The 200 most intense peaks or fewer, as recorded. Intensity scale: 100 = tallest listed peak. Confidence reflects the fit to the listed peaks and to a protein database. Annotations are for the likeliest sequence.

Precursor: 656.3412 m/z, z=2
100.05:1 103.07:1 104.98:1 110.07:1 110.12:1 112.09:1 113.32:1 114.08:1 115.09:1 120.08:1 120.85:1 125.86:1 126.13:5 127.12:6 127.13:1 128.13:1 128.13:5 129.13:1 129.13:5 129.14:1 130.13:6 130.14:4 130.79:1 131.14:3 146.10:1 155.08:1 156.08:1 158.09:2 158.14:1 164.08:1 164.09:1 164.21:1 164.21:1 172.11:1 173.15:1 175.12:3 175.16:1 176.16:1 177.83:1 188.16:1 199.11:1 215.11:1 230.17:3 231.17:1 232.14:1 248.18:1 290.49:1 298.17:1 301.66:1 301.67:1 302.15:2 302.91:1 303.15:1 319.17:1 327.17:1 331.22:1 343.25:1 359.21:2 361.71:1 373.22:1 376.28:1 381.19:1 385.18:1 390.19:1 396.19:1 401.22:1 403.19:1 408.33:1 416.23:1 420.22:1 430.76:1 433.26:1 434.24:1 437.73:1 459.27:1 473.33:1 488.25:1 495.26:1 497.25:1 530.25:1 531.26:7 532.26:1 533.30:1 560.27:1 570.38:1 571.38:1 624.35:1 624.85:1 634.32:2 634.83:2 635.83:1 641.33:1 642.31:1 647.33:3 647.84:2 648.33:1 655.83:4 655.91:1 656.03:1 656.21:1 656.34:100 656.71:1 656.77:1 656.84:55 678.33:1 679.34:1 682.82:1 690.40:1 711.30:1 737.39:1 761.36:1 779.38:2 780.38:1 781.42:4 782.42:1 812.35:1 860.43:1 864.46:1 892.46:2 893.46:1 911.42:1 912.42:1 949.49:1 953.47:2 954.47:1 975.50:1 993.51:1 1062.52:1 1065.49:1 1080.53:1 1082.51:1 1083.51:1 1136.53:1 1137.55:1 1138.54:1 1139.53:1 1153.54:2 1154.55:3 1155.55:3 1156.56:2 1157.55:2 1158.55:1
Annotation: 175.12 -> y1+, 232.14 -> y2+, 319.17 -> y3+, 420.22 -> y4+, 533.30 -> y5+, 781.42 -> y7+, 953.47 -> y9+, 359.21 -> b1+, 416.23 -> b2+, 531.26 -> b3+, 678.33 -> b4+, 779.38 -> b5+, 892.46 -> b6+, 993.51 -> b7+, 1080.53 -> b8+, 158.09 -> y1-NH3+, 215.11 -> y2-NH3+, 302.15 -> y3-NH3+, 403.19 -> y4-NH3+, 761.36 -> b5-H2O+, 975.50 -> b7-H2O+, 1062.52 -> b8-H2O+, 331.22 -> a1+, 864.46 -> a6+, 647.33 -> precursor-H2O++, 656.34 -> precursor++, 112.09 -> immonium R-NH3, 120.08 -> immonium F, 230.17 -> intact tag, 126.13 -> reporter, 127.12 -> reporter, 127.13 -> reporter, 128.13 -> reporter, 128.13 -> reporter, 129.13 -> reporter, 129.13 -> reporter, 129.14 -> reporter, 130.13 -> reporter, 130.14 -> reporter, 131.14 -> reporter, 231.17 -> intact tag iso1, 303.15 -> y3-NH3+ iso1, 532.26 -> b3+ iso1, 647.84 -> precursor-H2O++ iso1, 648.33 -> precursor-H2O++ iso2, 656.84 -> precursor++ iso1, 679.34 -> b4+ iso1, 780.38 -> b5+ iso1, 782.42 -> y7+ iso1, 893.46 -> b6+ iso1, 954.47 -> y9+ iso1
Peptide call: (tmt)-EGDFTLTSGR
Confidence: 99%
Other possibilities: n/a
Monoisotopic mass: 1310.6669 Da | Mass error: +0.7 ppm | Cleavages seen: 9 of 9 | From protein: Orotate phosphoribosyltransferase (pyrE, A0A6P1ZJH1) | Protein's organism: Oceanidesulfovibrio marinus | Residues whose order the peaks leave open: none

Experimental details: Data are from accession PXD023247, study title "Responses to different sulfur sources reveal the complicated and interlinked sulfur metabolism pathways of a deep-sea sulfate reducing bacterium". The origin of the sample is Oceanidesulfovibrio marinus. Digestion of the proteins employed trypsin. Mass spectrometer Q Exactive Plus, fragmentation HCD.